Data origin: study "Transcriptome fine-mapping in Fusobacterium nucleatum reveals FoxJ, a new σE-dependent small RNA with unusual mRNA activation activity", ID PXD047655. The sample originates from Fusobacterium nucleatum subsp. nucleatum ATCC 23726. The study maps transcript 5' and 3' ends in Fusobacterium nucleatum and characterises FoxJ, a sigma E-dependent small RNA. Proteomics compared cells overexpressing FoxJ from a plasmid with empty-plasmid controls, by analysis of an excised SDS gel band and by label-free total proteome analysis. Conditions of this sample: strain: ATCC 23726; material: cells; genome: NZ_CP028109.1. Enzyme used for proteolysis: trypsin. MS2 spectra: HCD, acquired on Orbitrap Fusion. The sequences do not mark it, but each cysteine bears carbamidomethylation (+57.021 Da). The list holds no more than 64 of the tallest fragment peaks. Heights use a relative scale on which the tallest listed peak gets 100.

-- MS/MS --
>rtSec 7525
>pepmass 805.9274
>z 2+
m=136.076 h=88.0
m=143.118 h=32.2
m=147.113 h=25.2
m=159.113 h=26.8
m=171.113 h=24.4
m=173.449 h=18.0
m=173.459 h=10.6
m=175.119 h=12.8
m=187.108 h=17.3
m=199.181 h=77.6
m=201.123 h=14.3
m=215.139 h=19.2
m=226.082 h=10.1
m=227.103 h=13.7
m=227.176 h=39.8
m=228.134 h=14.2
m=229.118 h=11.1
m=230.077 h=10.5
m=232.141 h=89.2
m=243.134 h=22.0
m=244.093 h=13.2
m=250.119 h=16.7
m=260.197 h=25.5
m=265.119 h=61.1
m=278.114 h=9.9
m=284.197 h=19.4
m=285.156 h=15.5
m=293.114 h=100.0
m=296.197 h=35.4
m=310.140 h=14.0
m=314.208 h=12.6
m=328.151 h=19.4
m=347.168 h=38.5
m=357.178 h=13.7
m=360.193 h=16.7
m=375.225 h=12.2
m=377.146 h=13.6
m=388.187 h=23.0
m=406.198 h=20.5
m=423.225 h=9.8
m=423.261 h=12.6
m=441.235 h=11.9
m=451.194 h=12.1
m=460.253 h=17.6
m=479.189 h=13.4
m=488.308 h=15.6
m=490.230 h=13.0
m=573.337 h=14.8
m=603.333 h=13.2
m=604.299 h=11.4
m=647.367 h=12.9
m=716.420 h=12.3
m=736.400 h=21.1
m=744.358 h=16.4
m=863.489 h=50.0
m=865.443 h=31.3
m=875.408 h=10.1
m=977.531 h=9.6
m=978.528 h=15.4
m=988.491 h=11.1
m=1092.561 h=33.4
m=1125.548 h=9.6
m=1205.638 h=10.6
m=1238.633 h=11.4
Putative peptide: YELIDNFLDIDLK
Match confidence: probable, 90%
Share of listed intensity explained: 36%
Cleavages seen: 11 of 12
Order taken from the database: Y1-E2
Annotated peaks: Y immonium (136.076) | y1 (147.113) | y2 (260.197) | a2 (265.119) | b2 (293.114) | y3 (375.225) | internal DNF (377.146) | b3-H2O (388.187) | b3 (406.198) | y4 (488.308) | internal IDNF (490.230) | y5 (603.333) | y6 (716.420) | y7 (863.489) | y8 (977.531) | y9 (1092.561) | y10 (1205.638)